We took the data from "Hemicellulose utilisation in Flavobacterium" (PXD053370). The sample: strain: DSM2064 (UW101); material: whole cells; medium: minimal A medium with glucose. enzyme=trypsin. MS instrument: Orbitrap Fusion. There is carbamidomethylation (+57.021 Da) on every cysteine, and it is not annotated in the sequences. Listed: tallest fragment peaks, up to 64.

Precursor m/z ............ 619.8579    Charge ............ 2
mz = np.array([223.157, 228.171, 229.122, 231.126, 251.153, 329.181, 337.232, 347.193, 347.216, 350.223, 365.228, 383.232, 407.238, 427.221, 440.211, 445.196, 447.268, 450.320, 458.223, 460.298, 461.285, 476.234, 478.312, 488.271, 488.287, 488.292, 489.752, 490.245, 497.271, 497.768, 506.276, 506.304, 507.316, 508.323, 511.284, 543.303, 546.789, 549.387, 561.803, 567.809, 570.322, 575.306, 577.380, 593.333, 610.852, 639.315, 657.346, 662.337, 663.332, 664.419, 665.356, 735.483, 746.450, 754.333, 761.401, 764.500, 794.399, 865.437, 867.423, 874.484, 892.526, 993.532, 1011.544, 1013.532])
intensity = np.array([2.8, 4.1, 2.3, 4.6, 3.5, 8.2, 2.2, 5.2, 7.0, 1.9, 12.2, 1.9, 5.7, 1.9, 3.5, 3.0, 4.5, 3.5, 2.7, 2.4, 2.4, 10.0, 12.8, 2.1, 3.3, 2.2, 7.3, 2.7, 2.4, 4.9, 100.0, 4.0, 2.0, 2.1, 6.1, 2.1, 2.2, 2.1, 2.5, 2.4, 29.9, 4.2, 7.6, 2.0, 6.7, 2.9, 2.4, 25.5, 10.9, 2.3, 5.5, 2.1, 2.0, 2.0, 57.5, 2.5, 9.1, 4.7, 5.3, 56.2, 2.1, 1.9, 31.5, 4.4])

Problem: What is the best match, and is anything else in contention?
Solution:
* VKHLVSVEEAK	99%

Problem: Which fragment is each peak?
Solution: b2+ at 228.17 | y3-H2O+ at 329.18 | a3+ at 337.23 | y3+ at 347.19 | b3-H2O+ at 347.22 | b3+ at 365.23 | a4+ at 450.32 | y4-H2O+ at 458.22 | b4-H2O+ at 460.30 | b4-NH3+ at 461.29 | y4+ at 476.23 | b4+ at 478.31 | y9-H2O++ at 497.27 | y9-NH3++ at 497.77 | y9++ at 506.28 | b9++ at 511.28 | a5+ at 549.39 | y10-NH3++ at 561.80 | y10++ at 570.32 | y5+ at 575.31 | b5+ at 577.38 | p-H2O++ at 610.85 | y6+ at 662.34 | b6+ at 664.42 | b7-NH3+ at 746.45 | y7+ at 761.40 | y8+ at 874.48 | b8+ at 892.53 | y9-H2O+ at 993.53 | y9+ at 1011.54

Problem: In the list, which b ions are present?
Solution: b2, b3, b4, b5, b6, b8 and b9.

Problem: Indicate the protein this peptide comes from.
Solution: Large ribosomal subunit protein uL30 (rpmD, A0AAC9D0A8, Flavobacterium anhuiense), residues 50 to 60 (other genes whose proteins hold it: 1).